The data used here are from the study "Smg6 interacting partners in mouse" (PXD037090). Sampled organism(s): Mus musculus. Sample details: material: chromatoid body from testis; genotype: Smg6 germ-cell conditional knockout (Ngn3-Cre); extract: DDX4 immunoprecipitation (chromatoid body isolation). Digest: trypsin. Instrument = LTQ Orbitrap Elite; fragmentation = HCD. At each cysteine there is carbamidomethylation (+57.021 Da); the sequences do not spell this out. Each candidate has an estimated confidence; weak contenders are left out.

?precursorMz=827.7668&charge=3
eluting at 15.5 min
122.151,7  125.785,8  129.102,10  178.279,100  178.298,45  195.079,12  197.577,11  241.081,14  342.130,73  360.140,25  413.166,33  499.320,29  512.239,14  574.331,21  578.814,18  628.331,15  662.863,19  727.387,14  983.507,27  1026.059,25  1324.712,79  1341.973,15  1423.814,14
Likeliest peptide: (ac)-SETAPAASSTLVPAPVEEKPSSKR
How sure: 90%
Molecular formula: C106H177N29O39 | Calculated mass: 2480.2758 Da | Mass error: +1.1 ppm | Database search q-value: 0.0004 | Protein match: H1.6 linker histone, cluster member (H1f6, I7HFT9) | Protein's organism: Mus musculus | Measured neutral mass: 2480.279 Da | Residues whose order the peaks leave open: S1-T3, P5-V12, P13-A14, P15-K19, P20-R24
Peaks accounted for: 241.081: b2-H2O; 342.130: b3-H2O; 360.140: b3; 413.166: b4-H2O; 574.331: y5; 578.814: y10^2; 662.863: y12^2; 1026.059: y20^2; 1324.712: y12